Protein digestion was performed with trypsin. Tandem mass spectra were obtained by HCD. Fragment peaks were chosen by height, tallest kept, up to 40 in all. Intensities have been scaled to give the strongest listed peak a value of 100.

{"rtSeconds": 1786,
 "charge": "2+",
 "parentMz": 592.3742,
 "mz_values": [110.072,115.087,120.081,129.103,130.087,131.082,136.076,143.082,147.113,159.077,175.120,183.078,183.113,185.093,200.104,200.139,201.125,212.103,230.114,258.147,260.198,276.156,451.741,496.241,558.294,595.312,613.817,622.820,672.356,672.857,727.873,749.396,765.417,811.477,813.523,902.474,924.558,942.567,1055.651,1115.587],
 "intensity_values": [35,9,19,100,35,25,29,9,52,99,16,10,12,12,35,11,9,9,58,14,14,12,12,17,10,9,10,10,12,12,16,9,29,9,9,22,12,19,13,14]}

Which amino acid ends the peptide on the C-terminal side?
Lysine (K)

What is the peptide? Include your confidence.
KLELQQAIIK
Reliability: 99%

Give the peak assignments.
y(1)-H2O 129.103
y(1) 147.113
y(1)-NH3 130.087
y(8) 942.567
y(2) 260.198
y(9) 1055.651
b(8) 924.558
y(7) 813.523
b(7) 811.477